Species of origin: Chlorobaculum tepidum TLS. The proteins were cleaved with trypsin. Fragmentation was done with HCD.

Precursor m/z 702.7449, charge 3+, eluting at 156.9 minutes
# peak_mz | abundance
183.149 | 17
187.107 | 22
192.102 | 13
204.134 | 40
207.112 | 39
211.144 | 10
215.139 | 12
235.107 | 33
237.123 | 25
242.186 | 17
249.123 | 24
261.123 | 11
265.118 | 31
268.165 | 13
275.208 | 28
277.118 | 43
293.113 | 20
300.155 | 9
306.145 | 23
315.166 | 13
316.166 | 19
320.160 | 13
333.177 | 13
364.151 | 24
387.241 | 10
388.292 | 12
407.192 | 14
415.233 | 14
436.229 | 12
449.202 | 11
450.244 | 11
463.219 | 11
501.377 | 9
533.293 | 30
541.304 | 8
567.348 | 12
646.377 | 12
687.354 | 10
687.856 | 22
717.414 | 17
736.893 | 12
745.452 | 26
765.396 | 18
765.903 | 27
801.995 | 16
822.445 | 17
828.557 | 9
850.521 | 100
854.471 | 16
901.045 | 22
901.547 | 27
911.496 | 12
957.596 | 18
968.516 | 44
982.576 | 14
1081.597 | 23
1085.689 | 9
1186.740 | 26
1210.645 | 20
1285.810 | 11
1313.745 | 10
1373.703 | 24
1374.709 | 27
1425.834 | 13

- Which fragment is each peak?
  - y2 +KK, 275.208
- y3 +L, 388.292
- y4 +L, 501.377
- y7 +DIV, 828.557
- y8 +E, 957.596
- y9 +K, 1085.689
- y10 +T, 1186.740
- y11 +V, 1285.810
- y13^2 +GF, 745.452
- y14^2 +L, 801.995
- y15^2 +P, 850.521
- y16^2 +T, 901.045
- y17^2 +Y, 982.576
- b3 +AAY, 306.145
- b4 +T, 407.192
- internal PLG, 268.165
- internal PLGF, 415.233
- y16^2 isotope, 901.547

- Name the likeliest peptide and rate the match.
  AAYTPLGFVTKEDIVLLKK (prob. 99%)
Likely interfering peptide: VSFELGVYELGGHAISLEGK/3 at m/z 702.37, with b2 187.107, y2 204.134, y3 333.177, b4 463.219, y5 533.293, y6 646.377, y7 717.414, y8 854.471, y9 911.496, y10 968.516, y11 1081.597, y12 1210.645, y13 1373.703